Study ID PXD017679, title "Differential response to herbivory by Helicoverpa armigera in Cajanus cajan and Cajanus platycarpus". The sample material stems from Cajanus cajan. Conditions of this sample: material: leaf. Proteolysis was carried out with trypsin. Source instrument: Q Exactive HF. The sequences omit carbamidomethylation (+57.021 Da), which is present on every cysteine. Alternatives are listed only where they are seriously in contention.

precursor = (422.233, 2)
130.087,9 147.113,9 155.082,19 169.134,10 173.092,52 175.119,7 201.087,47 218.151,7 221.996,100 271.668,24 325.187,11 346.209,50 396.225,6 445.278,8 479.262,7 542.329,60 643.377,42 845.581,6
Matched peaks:
ion	m/z
y1-NH3	130.087
y1	147.113
a2	173.092
b2	201.087
y2	218.151
y6^2+	271.668
int(PVGA)	325.187
y4	346.209
int(PVGAA)	396.225
y5	445.278
y6	542.329
y7	643.377
Sequence: AETPVGAAK
Confidence: 99%
Modifications: none
Elemental formula: C36H62N10O13
Calculated monoisotopic mass: 842.4498 Da
Share of listed intensity explained: 69%
Bonds covered: 6 of 8
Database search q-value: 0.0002
Protein: Phosphoribulokinase (KK1_000611, A0A151SI13)
Taxon: Cajanus cajan
Neutral mass: 842.451 Da
Order not fixed by the main ion series: A1-E2, G6-A7